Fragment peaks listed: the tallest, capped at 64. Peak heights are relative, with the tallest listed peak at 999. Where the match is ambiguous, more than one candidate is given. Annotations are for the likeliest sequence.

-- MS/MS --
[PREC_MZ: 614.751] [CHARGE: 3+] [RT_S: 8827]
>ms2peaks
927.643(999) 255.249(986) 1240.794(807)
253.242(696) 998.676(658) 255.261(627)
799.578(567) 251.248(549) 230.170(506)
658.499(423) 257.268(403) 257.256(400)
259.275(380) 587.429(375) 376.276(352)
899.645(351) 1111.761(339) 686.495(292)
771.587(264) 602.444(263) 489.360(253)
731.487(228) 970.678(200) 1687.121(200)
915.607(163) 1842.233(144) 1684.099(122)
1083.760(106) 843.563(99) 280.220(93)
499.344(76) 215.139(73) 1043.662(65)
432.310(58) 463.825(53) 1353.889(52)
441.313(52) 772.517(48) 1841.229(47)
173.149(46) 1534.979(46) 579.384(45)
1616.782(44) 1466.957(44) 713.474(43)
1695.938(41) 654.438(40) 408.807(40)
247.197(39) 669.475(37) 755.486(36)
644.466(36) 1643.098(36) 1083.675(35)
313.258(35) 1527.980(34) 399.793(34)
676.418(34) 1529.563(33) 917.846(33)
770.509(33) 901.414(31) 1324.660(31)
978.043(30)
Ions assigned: 230.170 -> intact tag | 376.276 -> y1 | 489.360 -> y2 | 587.429 -> b1 | 602.444 -> y3 | 658.499 -> a2 | 669.475 -> b2-NH3 | 686.495 -> b2 | 713.474 -> y4-H2O | 731.487 -> y4 | 771.587 -> a3 | 799.578 -> b3 | 899.645 -> a4 | 915.607 -> y6 | 927.643 -> b4 | 970.678 -> a5 | 998.676 -> b5 | 1043.662 -> y7 | 1083.760 -> a6 | 1111.761 -> b6 | 1240.794 -> b7 | 1353.889 -> b8 | 1466.957 -> b9 | 1842.233 -> p
Call: (tmt)-K(tmt)VLQALELLK(tmt)
Confidence in the match: near certain
Molecular formula: C78[13C]12H159N16[15N]3O20 | Calculated mass: 1841.2322 Da | Organism: Cyprinodon variegatus | Measured neutral mass: 1841.231 Da

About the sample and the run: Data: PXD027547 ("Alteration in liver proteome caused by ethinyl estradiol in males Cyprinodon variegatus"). Organism: Cyprinodon variegatus. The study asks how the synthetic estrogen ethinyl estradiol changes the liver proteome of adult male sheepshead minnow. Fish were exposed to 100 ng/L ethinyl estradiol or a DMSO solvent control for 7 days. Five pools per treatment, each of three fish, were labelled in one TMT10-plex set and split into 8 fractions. Liver proteins extracted in urea/thiourea/CHAPS by sonication, acetone precipitated, trypsin digested, TMT10-plex labelled, pooled, high-pH reversed-phase fractionated into 8 fractions; nanoLC (EASY-nLC) ESI-MS/MS on LTQ Orbitrap Elite. Recorded for this sample: run type: fraction series; material: liver; sex: male; TMT mix: 5 ethinyl estradiol 100 ng/L pools and 5 solvent control (DMSO) pools; time: 7 days exposure. Digestion of the proteins employed trypsin. Mass spectrometer: LTQ Orbitrap Elite.